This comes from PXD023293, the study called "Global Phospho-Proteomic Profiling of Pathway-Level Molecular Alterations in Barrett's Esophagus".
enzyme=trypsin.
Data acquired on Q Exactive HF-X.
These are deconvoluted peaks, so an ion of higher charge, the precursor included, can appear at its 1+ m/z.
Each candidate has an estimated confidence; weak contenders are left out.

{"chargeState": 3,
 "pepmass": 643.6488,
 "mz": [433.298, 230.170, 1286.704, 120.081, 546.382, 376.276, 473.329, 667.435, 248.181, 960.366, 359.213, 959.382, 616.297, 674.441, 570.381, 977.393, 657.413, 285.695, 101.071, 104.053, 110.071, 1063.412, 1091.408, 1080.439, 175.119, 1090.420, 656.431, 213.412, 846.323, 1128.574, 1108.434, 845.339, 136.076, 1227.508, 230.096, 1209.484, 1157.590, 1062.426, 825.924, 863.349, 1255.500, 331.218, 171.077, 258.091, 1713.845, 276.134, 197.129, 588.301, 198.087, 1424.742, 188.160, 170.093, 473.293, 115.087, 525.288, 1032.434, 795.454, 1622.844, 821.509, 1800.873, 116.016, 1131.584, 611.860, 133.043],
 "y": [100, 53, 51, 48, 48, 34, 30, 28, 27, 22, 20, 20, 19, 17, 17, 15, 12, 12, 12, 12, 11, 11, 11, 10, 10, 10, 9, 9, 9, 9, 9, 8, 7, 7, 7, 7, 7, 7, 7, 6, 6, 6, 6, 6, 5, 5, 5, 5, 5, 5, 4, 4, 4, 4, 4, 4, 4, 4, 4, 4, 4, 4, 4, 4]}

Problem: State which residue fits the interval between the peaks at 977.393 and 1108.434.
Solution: Peak-to-peak difference 131.041; matches methionine (M), residue mass 131.040.

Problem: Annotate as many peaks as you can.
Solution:
376.276: y_1 +K[TMT6plex]
433.298: y_2 +G
546.382: y_3 +I
674.441: y_4 +Q
821.509: y_5 +F
1713.845: y_13
1800.873: y_14 +S
863.349: b_8
977.393: b_9 +N
1108.434: b_10 +M
1255.500: b_11 +F
656.431: y_4-H2O
657.413: y_4-NH3
525.288: y_7-NH3^2+
198.087: b_2-H2O
845.339: b_8-H2O
846.323: b_8-NH3
959.382: b_9-H2O
960.366: b_9-NH3
1090.420: b_10-H2O
1091.408: b_10-NH3
101.071: a_1
1080.439: a_10
1227.508: a_11
276.134: int. FQ
104.053: imm M
120.081: imm F
230.170: whole tag

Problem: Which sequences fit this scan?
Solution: QSSSSRDDNMFQIGK[TMT6plex] (0.99)

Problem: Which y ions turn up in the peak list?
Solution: y1, y2, y3, y4, y5, y13 and y14.

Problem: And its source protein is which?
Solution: Activated RNA polymerase II transcriptional coactivator p15 (SUB1, P53999), residues 54 to 68.